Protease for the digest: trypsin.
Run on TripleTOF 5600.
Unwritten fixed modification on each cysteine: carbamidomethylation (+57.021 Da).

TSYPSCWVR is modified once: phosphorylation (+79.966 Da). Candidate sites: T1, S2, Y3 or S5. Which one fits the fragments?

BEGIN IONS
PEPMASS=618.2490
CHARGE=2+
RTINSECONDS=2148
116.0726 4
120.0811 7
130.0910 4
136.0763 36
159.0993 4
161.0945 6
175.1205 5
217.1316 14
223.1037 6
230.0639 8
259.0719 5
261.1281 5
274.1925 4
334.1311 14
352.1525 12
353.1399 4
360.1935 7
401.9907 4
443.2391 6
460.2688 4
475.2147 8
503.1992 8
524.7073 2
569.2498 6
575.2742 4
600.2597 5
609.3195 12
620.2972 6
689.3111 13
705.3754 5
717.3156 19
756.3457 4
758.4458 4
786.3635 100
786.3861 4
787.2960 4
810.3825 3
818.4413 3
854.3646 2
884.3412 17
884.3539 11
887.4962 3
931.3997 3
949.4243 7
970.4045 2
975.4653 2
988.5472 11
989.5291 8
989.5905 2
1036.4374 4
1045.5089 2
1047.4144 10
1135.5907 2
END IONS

Agreement with b3 at 352.1525, y5 at 787.2960 and y6 at 884.3539 is found for S5 but not for Y3. There is a fit between b3 at 352.1525, y6 at 884.3539 and y7 at 1047.4144 and S5, and none between b3 at 352.1525, y6 at 884.3539 and y7 at 1047.4144 and S2. When tested against b3 at 352.1525, y6 at 884.3539 and y7 at 1047.4144, the placement at S5 holds and the placement at T1 does not. The modification is assigned to S5: TSYPS(ph)CWVR.

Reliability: near certain
Fragment assignments:
y1 175.1205
y2 274.1925
y3 460.2688
y4 620.2972
y5 787.2960
y6 884.3539
y7 1047.4144
b3 352.1525
y3-NH3 443.2391
y5-H3PO4 689.3111
y6-H3PO4 786.3635
y7-H3PO4 949.4243
y7-H3PO4++ 475.2147
a2 161.0945
Imm-Y 136.0763